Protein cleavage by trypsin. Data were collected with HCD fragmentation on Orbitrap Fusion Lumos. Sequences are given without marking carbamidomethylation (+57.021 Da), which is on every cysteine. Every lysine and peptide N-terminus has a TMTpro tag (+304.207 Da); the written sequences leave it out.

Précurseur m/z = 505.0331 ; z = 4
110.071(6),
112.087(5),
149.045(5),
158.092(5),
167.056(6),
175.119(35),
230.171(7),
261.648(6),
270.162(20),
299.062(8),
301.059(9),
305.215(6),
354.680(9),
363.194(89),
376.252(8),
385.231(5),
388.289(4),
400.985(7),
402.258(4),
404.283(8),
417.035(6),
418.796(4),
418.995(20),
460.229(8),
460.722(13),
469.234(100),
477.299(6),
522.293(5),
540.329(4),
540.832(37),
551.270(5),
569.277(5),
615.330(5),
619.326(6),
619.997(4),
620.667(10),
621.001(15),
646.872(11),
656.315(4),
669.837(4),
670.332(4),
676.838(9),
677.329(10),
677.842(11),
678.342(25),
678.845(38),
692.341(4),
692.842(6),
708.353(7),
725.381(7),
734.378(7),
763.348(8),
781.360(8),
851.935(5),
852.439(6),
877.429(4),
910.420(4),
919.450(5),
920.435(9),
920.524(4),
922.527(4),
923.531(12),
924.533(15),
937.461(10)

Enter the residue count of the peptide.
It has 12 residues.

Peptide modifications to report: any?
No modifications to list.

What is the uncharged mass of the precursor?
2016.103 Da, i.e. (m/z − 1.00728) × 4.

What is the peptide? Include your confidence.
VKEDPDGEHARR (prob. 0.99)

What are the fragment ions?
y1 175.119, y3 402.258, y4++ 270.162, y6 725.381, y6++ 363.194, y8 937.461, y8++ 469.234, b1 404.283, b2++ 418.796, b4++ 540.832, b6++ 646.872, y1-NH3 158.092, y3-NH3 385.231, y4-NH3 522.293, y4-NH3++ 261.648, y6-NH3 708.353, y6-NH3++ 354.680, y8-H2O 919.450, y8-NH3 920.435, y8-H2O++ 460.229, y8-NH3++ 460.722, immonium H 110.071, immonium R-NH3 112.087, whole tag 305.215

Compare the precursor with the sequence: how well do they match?
A theoretical m/z of 505.0322 puts the error at +1.7 ppm.

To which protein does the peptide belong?
Heterogeneous nuclear ribonucleoprotein M (Hnrnpm, Q9D0E1), residues 143 to 154.